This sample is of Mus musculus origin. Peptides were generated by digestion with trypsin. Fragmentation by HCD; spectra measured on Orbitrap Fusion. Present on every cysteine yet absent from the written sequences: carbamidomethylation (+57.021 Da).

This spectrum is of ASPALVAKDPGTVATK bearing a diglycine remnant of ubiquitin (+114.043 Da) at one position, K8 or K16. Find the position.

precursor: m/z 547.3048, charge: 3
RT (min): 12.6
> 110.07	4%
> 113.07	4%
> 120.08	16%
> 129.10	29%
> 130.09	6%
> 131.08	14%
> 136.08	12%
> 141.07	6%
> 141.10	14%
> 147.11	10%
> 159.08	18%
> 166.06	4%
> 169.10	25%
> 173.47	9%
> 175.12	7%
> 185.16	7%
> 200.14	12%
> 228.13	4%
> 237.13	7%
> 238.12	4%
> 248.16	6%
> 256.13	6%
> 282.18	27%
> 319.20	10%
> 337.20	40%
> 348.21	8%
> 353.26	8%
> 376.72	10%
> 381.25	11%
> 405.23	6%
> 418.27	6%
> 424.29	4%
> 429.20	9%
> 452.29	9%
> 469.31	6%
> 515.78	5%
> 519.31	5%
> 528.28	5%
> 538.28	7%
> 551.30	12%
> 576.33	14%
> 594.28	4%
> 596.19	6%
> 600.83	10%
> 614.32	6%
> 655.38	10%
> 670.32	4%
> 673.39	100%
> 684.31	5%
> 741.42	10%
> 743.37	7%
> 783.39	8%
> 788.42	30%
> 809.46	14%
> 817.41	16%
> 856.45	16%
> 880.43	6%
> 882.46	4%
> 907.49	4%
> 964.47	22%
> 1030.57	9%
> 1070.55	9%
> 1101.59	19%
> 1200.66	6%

Modification at K8 explains y7^2 at 337.20, y7 at 673.39 and y8 at 788.42; modification at K16 does not. The modified residue is K8: ASPALVAK(gg)DPGTVATK.

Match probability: 99%
Assigned peaks:
129.10,y1-H2O
130.09,y1-NH3
131.08,a2
141.07,b2-H2O
141.10,internal PA-CO
147.11,y1
159.08,b2
169.10,internal PA
228.13,a3
238.12,b3-H2O
248.16,y2
256.13,b3
282.18,internal PAL
319.20,y3
337.20,y7^2
381.25,internal PALV
418.27,y4
452.29,internal PALVA
515.78,y9^2
519.31,y5
528.28,internal VAK(gg)D
551.30,y10^2
576.33,y6
600.83,y11^2
655.38,y7-H2O
673.39,y7
741.42,y14^2
788.42,y8
1030.57,y9
1101.59,y10
1200.66,y11